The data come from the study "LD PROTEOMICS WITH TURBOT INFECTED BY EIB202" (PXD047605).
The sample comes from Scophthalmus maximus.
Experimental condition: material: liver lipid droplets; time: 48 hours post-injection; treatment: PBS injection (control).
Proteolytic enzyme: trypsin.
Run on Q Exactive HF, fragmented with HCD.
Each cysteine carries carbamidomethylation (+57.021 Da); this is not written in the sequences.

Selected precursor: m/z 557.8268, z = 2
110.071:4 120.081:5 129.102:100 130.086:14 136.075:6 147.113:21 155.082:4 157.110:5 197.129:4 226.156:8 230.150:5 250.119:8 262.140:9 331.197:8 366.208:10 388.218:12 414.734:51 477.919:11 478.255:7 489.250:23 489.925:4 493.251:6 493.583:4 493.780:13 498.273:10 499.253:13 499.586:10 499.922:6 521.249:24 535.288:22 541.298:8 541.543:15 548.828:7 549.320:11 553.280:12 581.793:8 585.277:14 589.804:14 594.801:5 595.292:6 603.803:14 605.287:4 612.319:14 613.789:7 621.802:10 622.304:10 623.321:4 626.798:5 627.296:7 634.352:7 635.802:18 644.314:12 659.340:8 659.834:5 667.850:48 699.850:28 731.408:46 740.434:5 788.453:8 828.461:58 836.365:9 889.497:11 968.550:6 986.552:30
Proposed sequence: KPTSVQVLDK (confidence 0.99)
Modifications: none
Formula: C49H87N13O16
Calculated mass: 1113.6394 Da
Explained intensity: 27%
Bond coverage: 6 of 9
Order not shown by the fragments: S4-V7
Annotated peaks:
y1-H2O	129.102
y9	986.552
y1	147.113
y1-NH3	130.086
y9(2+)	493.780
y8	889.497
parent-NH3(2+)	549.320
y2	262.140
y7	788.453
b2	226.156
parent-H2O(2+)	548.828
b9	968.550
b7	740.434